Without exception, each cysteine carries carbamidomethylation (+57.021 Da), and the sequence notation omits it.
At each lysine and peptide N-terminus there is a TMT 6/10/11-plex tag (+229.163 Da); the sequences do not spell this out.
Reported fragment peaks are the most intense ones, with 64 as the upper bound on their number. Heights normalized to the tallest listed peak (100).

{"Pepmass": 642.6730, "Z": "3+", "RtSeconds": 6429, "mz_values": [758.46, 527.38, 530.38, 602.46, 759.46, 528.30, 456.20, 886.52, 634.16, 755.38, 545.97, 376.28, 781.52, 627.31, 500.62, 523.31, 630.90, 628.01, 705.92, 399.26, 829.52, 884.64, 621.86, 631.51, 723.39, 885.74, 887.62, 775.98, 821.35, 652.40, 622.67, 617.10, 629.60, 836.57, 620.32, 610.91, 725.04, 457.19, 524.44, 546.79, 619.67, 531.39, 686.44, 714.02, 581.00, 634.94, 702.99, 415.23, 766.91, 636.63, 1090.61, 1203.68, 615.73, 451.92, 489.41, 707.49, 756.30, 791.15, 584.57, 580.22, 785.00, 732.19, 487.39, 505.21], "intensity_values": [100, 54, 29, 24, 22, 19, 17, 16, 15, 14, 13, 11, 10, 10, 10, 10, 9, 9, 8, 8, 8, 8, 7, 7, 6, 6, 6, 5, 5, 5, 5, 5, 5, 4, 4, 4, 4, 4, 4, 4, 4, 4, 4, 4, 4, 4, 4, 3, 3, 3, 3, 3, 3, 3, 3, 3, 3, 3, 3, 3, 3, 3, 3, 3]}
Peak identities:
* 376.28 = y1 +K
* 523.31 = y2 +M[Oxidation]
* 652.40 = y3 +E
* 723.39 = y4 +A
* 836.57 = y5 +L
* 1090.61 = b7
* 545.97 = b7(2+)
* 1203.68 = b8 +L
* 602.46 = b8(2+)
* 686.44 = b4-18
* 524.44 = y2+i
Assignment: FQQAQEELAEM[Oxidation]K
Confidence: 0.90
Formula: C78[13C]8H138N18[15N]2O27S
Calculated mass: 1924.9970 Da
Intensity explained: 15%
Bonds covered: 5 of 11
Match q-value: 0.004
Organism: Homo sapiens
Precursor neutral mass: 1924.997 Da
Order not fixed by the main ion series: F1-E7

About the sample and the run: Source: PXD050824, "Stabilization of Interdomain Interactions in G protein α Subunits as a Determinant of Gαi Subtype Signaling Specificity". The origin of the sample is Homo sapiens. The peptides result from digestion with trypsin. Fragmentation by CID; spectra measured on Orbitrap Fusion. Expect fragment mass errors of up to 0.5 m/z.